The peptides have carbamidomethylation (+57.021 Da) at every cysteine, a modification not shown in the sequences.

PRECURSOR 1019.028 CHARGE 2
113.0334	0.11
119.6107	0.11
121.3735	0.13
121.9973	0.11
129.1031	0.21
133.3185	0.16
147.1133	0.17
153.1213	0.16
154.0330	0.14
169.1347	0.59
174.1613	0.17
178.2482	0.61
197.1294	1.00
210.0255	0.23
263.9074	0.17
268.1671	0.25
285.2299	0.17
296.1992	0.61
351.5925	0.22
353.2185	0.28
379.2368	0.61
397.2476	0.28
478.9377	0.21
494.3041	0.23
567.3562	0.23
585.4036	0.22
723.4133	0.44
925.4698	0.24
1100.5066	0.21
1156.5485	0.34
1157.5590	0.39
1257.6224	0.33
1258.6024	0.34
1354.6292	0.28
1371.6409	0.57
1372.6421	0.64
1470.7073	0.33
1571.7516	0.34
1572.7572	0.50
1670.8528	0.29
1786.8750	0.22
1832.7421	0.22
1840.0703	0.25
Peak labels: y1 at 147.1133, y4 at 494.3041, y6 at 723.4133, y8 at 925.4698, y11 at 1156.5485, y12 at 1257.6224, y13 at 1371.6409, y14 at 1470.7073, y15 at 1571.7516, y16 at 1670.8528, b3 at 268.1671, b6 at 567.3562, y1-18 at 129.1031, y13-17 at 1354.6292, int(PVV) at 296.1992, int(PVVT) at 397.2476, y11 13C at 1157.5590, y13 13C at 1372.6421, y15 13C at 1572.7572
Call: GIPVVTVNTGSSSDTQAYLK (99%)
Mods: none; Molecular formula: C88H145N23O32; Calculated monoisotopic mass: 2036.0426 Da; Bond coverage: 11 of 19; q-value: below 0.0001; Protein match: C-type lectin domain-containing protein (clec-65, O45443); Residues the ladder does not order: G1-P3, G10-S12, S13-D14, T15-Q16, A17-L19

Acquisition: Organism of origin: Caenorhabditis elegans. Conditions of this sample: material: whole body; genotype: wild type; treatment: Pseudomonas lurida MYb11; time: 12 h post L4 (young adult); medium: peptone-free medium plates. The protease here was trypsin. The instrument in this experiment was Orbitrap Fusion Lumos; ions were fragmented by HCD.